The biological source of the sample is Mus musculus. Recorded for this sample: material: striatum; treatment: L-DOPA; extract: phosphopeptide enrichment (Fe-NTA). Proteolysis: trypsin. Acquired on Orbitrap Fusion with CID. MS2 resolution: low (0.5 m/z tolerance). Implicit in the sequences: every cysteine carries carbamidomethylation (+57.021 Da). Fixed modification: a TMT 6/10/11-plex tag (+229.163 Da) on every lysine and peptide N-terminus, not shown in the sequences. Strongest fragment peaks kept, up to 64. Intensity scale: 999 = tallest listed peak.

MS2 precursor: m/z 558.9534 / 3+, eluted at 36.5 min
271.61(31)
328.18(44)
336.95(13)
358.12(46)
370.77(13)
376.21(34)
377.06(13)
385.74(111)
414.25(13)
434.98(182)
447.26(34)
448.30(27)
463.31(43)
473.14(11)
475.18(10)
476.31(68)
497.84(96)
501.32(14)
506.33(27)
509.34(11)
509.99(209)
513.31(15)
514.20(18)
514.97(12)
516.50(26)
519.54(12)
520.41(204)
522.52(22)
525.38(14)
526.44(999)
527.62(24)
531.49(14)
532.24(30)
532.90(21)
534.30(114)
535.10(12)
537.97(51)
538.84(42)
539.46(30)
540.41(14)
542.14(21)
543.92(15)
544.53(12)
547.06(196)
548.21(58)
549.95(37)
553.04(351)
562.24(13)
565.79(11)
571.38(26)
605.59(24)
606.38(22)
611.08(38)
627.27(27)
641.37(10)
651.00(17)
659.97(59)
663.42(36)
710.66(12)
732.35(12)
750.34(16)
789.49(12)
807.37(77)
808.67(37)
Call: RSS(ph)LDGSESAK
ID confidence: 65%
Alternatives: RS(ph)SLDGSESAK [30%]
The fragments leave the site open.
From protein: Probable G-protein coupled receptor 162 (Gpr162, Q3UN16)
Protein positions: 254-264
Taxon: Mus musculus
Precursor neutral mass: 1673.838 Da
Peaks accounted for for the first candidate: 271.61 is b3-H3PO4++, 328.18 is b4-H3PO4++, 376.21 is y1, 385.74 is b5-H3PO4++, 434.98 is b5++, 447.26 is y2, 463.31 is b6++, 497.84 is b7-H2O++, 526.44 is p-H3PO4+++, 534.30 is y3, 553.04 is p-H2O+++, 571.38 is b8++, 663.42 is y4, 807.37 is y6